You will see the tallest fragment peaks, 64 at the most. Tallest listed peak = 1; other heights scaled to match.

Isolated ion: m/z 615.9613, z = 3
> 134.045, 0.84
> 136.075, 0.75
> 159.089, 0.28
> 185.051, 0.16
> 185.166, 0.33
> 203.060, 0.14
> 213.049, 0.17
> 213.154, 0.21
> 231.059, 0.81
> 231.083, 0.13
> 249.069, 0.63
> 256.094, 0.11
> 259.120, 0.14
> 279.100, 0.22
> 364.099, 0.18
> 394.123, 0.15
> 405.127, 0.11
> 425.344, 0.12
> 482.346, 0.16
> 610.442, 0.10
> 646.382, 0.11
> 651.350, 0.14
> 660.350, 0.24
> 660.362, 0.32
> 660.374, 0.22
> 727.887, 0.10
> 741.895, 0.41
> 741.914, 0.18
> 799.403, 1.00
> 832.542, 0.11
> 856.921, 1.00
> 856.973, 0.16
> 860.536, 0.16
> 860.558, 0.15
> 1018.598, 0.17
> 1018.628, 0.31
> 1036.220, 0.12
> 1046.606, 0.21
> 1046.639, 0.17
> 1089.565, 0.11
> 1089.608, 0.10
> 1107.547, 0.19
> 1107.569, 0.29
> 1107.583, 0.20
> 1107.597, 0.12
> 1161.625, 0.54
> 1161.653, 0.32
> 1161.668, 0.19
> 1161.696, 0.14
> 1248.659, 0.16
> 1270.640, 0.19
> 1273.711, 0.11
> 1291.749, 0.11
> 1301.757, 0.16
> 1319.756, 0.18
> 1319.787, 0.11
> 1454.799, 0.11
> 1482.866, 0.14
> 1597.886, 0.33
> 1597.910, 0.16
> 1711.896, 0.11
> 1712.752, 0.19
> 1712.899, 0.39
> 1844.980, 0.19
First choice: IVLRKSYWDSAYDDD 0.99
Modified residues: none
Elemental formula: C83H120N20O28
Share of listed intensity explained: 54%
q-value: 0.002
Protein's organism: Homo sapiens
Peaks accounted for: 134.05 is y1 +D, 249.07 is y2 +D, 364.10 is y3 +D, 482.35 is b4, 610.44 is b5 +K, 860.54 is b7 +SY, 1046.61 is b8 +W, 1161.65 is b9 +D, 1248.66 is b10 +S, 660.36 is b11++ +A, 741.90 is b12++ +Y, 799.40 is b13++ +D, 856.92 is b14++ +D, 231.06 is y2-H2O, 651.35 is b11-H2O++, 185.17 is a2, 832.54 is a7, 1018.63 is a8, 279.10 is internal YD, 394.12 is internal YDD, 136.08 is Y immonium, 159.09 is W immonium

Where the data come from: Taxonomy: Homo sapiens. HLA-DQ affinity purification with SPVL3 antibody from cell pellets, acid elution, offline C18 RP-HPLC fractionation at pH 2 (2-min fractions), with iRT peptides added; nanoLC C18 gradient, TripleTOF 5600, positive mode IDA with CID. Sample details: run type: fraction series; strain: IHW09004; material: HLA-homozygous B lymphoblastoid cells; medium: RPMI with 15% fetal bovine serum and sodium pyruvate; extract: HLA-DQ-bound peptides (SPVL3 antibody affinity eluate); fraction: RP-HPLC fraction 21. The peptides went into the measurement without being digested by a protease. Recorded on TripleTOF 5600.